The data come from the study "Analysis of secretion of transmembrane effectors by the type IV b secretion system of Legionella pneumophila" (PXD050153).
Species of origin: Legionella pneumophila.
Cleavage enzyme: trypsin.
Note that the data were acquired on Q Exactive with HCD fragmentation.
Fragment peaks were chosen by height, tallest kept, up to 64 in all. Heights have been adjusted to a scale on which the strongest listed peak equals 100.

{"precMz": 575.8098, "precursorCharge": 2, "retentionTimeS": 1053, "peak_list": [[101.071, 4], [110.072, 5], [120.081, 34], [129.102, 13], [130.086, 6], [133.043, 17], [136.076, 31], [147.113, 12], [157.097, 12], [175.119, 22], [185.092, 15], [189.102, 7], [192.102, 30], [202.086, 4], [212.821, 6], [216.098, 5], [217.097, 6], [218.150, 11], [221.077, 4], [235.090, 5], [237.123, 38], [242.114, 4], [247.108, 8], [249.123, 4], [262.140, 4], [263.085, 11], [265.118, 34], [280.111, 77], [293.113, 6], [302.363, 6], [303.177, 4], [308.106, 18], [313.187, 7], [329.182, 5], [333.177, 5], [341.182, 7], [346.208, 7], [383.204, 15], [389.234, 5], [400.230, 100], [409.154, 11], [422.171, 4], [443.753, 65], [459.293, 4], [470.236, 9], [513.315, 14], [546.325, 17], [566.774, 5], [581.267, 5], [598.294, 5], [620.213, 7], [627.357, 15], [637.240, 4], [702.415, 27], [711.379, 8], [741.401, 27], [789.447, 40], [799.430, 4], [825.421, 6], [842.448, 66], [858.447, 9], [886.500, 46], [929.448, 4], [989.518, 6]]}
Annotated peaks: Q immonium 101.071; y1-H2O 129.102; y1-NH3 130.086; Y immonium 136.076; y1 147.113; y2 218.150; a2 237.123; int(PSG) 242.114; b2-H2O 247.108; b2 265.118; int(IQA) 313.187; y3-NH3 329.182; int(PSGV) 341.182; y3 346.208; y9++ 443.753; y4 459.293; y5 546.325; y7 702.415; y8 789.447; y9 886.500
Peptide matches:
1. YTPSGVSIQAK - 99%
Mods: none | Elemental formula: C51H83N13O17 | Precursor error: +1.8 ppm | Explained intensity: 38% | Observed mass: 1149.605 Da | Residues whose order the peaks leave open: Y1-T2, G5-V6